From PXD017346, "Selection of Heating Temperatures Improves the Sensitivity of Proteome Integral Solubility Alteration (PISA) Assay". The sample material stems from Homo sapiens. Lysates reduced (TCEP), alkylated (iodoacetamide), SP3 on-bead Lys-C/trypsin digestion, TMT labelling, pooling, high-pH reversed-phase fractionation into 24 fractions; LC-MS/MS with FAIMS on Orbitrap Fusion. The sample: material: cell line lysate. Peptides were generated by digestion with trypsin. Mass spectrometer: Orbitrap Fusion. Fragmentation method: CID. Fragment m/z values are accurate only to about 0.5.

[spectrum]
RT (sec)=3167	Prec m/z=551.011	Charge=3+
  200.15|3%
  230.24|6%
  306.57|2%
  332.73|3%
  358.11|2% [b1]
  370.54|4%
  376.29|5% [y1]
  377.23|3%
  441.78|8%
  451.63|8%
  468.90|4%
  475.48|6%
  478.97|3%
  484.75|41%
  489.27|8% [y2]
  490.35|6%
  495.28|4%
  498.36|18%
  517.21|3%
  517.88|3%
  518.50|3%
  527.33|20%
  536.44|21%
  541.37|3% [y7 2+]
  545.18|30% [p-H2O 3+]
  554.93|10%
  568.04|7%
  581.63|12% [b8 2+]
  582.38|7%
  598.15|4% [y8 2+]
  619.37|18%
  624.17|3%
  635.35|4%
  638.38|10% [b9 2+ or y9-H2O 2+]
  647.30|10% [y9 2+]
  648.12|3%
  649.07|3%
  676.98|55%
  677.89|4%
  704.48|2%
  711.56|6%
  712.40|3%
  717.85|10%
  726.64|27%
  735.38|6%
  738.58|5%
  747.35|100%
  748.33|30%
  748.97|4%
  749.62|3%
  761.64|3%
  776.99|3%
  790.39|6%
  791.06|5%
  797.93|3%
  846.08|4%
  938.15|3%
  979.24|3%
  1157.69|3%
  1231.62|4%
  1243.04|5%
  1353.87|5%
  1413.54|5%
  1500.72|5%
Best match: [+229.1629]-QVITLLNELK[+229.1629] with a sodium ion in place of a proton (+21.982 Da) (unlocalised) - 0.40 / [+229.1629]-EEM[+15.9949]IGK[+229.1629]LK[+229.1629] - 0.10
More than one peptide fits the precursor and some of the fragments.